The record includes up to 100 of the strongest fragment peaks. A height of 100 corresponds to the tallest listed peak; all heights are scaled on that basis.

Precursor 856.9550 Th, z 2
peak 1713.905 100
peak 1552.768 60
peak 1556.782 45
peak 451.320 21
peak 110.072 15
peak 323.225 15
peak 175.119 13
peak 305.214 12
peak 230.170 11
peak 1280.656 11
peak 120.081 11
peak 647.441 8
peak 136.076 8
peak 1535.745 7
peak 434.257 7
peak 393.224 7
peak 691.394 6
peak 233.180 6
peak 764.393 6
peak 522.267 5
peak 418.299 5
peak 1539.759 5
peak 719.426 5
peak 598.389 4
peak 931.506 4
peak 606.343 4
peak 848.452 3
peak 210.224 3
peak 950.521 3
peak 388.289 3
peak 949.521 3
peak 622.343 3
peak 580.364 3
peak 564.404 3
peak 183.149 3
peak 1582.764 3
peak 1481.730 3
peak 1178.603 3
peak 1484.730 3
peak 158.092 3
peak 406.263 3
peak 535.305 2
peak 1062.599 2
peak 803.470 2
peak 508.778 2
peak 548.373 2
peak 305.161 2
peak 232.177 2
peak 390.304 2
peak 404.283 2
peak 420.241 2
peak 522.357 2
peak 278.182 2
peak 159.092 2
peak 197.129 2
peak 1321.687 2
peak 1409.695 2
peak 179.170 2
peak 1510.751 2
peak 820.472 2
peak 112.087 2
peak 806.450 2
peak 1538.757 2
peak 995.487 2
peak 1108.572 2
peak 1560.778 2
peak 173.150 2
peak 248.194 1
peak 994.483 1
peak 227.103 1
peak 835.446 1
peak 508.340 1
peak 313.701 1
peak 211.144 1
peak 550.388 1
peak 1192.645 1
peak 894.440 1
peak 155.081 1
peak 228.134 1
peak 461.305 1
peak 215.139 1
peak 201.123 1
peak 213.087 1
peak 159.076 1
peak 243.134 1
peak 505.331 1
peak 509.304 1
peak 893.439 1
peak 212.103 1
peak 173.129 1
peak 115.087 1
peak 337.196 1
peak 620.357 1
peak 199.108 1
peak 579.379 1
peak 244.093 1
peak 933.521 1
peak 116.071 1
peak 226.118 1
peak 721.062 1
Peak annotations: immonium R-NH3 (112.087) | immonium F (120.081) | y1-NH3 (158.092) | y1 (175.119) | y2-NH3 (305.161) | intact tag (305.214) | y3 (393.224) | a1 (406.263) | b1 (434.257) | y4 (522.267) | b2 (535.305) | b3 (606.343) | b4 (719.426) | y6 (764.393) | b5 (820.472) | y7 (893.439) | y7 M+1 (894.440) | b6-H2O (931.506) | b6 (949.521) | b6 M+1 (950.521) | y8 (994.483) | y8 M+1 (995.487) | b7 (1062.599) | y10 (1178.603)
Rank 1: [+304.2071]-ETALTEIEEAFR (99%)
Precursor mass error: +0.1 ppm
Intensity explained: 19%
Cleavages seen: 10 of 11
Species: Python bivittatus

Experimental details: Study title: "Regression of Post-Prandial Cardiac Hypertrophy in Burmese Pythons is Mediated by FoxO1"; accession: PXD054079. The analysed material came from Python bivittatus. Experimental condition: material: heart ventricle tissue; mixed: pooled feeding timepoints (TMT multiplex). The digesting enzyme was trypsin. The experiment used Q Exactive HF-X as its mass spectrometer. Peaks come from MaxQuant's processed lists, in which most multiply charged fragments are given as 1+.